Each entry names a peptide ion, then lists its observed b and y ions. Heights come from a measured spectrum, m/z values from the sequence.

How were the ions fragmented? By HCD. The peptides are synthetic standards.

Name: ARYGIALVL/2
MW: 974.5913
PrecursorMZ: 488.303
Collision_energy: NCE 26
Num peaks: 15
132.10 18 y1
228.15 1 b2
231.17 22 y2
281.16 1 b5²⁺
316.68 4 b6²⁺
344.25 1 y3
373.22 16 b7²⁺
391.21 1 b3
415.29 1 y4
422.76 4 b8²⁺
448.23 1 b4
561.31 3 b5
632.35 27 b6
745.44 100 b7
844.50 29 b8

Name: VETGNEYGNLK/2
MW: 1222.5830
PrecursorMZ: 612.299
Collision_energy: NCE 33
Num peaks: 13
147.11 24 y1
229.12 78 b2
260.20 9 y2
330.17 8 b3
374.24 7 y3
431.26 27 y4
498.24 9 y9²⁺
594.32 40 y5
723.37 20 y6
837.41 21 y7
894.43 39 y8
995.48 100 y9
1124.52 13 y10

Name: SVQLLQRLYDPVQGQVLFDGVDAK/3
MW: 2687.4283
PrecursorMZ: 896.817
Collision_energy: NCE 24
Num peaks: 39
147.11 10 y1
187.11 12 b2
218.15 17 y2
315.17 34 b3
333.18 18 y3
413.25 10 b7²⁺
428.25 22 b4
469.79 10 b8²⁺
489.27 22 y5
541.33 8 b5
604.29 24 y6
608.84 6 b10²⁺
638.83 17 y12²⁺
657.36 21 b11²⁺
706.90 9 b12²⁺
736.89 56 y14²⁺
751.36 49 y7
770.93 13 b13²⁺
794.40 16 y15²⁺
799.44 10 b14²⁺
825.49 11 b7
863.47 13 b15²⁺
864.45 97 y8
913.00 28 b16²⁺
932.48 7 y17²⁺
938.58 18 b8
963.51 45 y9
969.54 7 b17²⁺
1074.56 20 y19²⁺
1091.57 8 y10
1101.64 46 b9
1131.10 17 y20²⁺
1148.59 74 y11
1187.64 15 y21²⁺
1216.67 100 b10
1251.67 7 y22²⁺
1276.65 31 y12
1412.79 35 b12
1472.77 8 y14

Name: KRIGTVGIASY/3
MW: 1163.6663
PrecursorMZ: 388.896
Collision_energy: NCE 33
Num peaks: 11
182.08 100 y1
269.11 23 y2
285.20 2 b2
356.73 11 b7²⁺
413.27 6 b8²⁺
455.31 3 b4
556.36 5 b5
655.42 6 b6
712.45 83 b7
825.53 14 b8
896.57 5 b9

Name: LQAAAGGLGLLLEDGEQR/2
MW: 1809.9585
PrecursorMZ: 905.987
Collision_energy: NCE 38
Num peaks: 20
175.12 24 y1
242.15 78 b2
303.18 37 y2
313.19 41 b3
384.22 7 b4
432.22 3 y3
489.24 100 y4
569.30 4 b7
604.27 21 y5
733.31 16 y6
846.40 19 y7
959.48 24 y8
1072.56 8 y9
1129.58 27 y10
1242.67 6 y11
1299.69 12 y12
1356.71 35 y13
1427.75 19 y14
1498.79 7 y15
1569.82 18 y16

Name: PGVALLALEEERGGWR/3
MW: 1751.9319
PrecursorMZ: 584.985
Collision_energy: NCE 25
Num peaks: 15
155.08 36 b2
175.12 17 y1
254.15 36 b3
325.19 30 b4
380.70 11 y6²⁺
438.27 23 b5
509.74 15 y8²⁺
551.36 8 b6
566.28 37 y9²⁺
601.80 55 y10²⁺
658.34 77 y11²⁺
714.88 73 y12²⁺
750.40 100 y13²⁺
799.94 48 y14²⁺
828.45 99 y15²⁺

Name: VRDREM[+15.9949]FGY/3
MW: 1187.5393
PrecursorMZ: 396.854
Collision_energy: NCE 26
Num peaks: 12
182.08 24 y1
239.10 6 y2
256.18 1 b2
264.16 1 b4²⁺
328.68 3 b5²⁺
371.20 1 b3
386.17 1 y3
402.20 27 b6²⁺
475.73 20 b7²⁺
504.24 100 b8²⁺
527.30 1 b4
656.35 1 b5

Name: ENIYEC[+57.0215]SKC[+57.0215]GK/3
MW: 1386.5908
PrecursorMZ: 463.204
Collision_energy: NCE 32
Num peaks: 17
147.11 11 y1
204.13 15 y2
244.09 17 b2
246.63 1 y4²⁺
290.15 5 y5²⁺
357.18 1 b3
364.16 42 y3
370.16 50 y6²⁺
434.69 48 y7²⁺
492.26 16 y4
516.22 100 y8²⁺
572.76 12 y9²⁺
579.29 42 y5
629.78 1 y10²⁺
739.32 58 y6
868.37 29 y7
1031.43 11 y8

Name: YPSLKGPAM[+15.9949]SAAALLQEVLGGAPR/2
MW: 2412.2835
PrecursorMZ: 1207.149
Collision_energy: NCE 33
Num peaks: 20
261.12 34 b2
272.17 32 y2
348.16 67 b3
457.25 35 y5
461.24 42 b4
570.34 36 y6
589.33 100 b5
646.36 83 b6
669.40 36 y7
926.51 27 y9
977.03 36 y20²⁺
1033.57 16 y21²⁺
1039.59 49 y10
1077.09 16 y22²⁺
1152.67 23 y11
1223.71 29 y12
1294.75 33 y13
1365.78 25 y14
1452.82 49 y15
1824.96 41 y19

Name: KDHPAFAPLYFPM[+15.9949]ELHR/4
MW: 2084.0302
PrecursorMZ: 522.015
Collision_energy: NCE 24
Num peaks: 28
175.12 12 y1
244.13 4 b2
275.14 18 b5²⁺
348.68 20 b6²⁺
381.19 16 b3
384.20 68 b7²⁺
399.70 82 y6²⁺
432.72 14 b8²⁺
440.23 100 y10³⁺
463.90 10 y11³⁺
473.23 20 y7²⁺
489.26 33 b9²⁺
511.25 6 b13³⁺
549.28 9 b5
554.30 5 y4
554.77 25 y8²⁺
568.96 28 y14³⁺
570.80 67 b10²⁺
611.31 30 y9²⁺
644.33 20 b11²⁺
659.83 100 y10²⁺
695.35 12 y11²⁺
696.35 14 b6
701.34 9 y5
767.38 26 b7
768.89 16 y12²⁺
798.39 55 y6
945.46 9 y7

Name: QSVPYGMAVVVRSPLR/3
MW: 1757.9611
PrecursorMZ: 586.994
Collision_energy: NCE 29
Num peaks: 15
175.12 3 y1
216.10 6 b2
315.17 6 b3
385.26 1 y3
413.77 1 y7²⁺
463.30 1 y8²⁺
472.29 1 y4
498.82 2 y9²⁺
564.34 1 y10²⁺
592.85 16 y11²⁺
674.38 13 y12²⁺
687.86 1 b13²⁺
722.91 100 y13²⁺
772.44 11 y14²⁺
815.96 5 y15²⁺